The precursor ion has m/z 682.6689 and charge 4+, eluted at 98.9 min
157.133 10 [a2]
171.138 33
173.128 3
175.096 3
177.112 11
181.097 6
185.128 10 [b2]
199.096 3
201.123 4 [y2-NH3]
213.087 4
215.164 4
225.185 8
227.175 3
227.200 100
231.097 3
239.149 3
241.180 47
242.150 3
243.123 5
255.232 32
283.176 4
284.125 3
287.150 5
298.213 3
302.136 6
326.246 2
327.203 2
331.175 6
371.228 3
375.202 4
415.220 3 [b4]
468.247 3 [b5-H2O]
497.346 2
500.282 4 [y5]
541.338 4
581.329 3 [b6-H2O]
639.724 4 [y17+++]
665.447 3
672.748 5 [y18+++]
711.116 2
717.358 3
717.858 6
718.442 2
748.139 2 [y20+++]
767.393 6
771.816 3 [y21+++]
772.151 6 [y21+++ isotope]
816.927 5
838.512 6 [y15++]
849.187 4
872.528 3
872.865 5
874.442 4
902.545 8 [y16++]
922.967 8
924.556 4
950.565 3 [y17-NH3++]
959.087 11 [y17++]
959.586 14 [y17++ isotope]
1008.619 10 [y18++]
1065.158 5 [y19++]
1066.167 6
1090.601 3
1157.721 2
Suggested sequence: IATEALLVLQQLVKVIRPLEPNAAK [good]
Modified residues: none
Elemental formula: C125H219N33O34
Share of listed intensity explained: 23%
Backbone bonds with an ion: 9 of 24
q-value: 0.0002
From protein: Cullin-associated NEDD8-dissociated protein 1 (Cand1, Q9VKY2)
Residues: 531-555
Organism: Drosophila melanogaster
Observed mass: 2726.646 Da
Order taken from the database: I1-A2, T3-E4, Q11-E20, P21-K25

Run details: Sample origin: Drosophila melanogaster. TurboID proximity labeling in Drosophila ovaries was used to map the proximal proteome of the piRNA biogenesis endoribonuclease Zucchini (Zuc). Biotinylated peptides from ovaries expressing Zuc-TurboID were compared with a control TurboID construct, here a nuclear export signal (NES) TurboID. The proteins were cleaved with trypsin. MS2 spectra: HCD, acquired on Orbitrap Eclipse.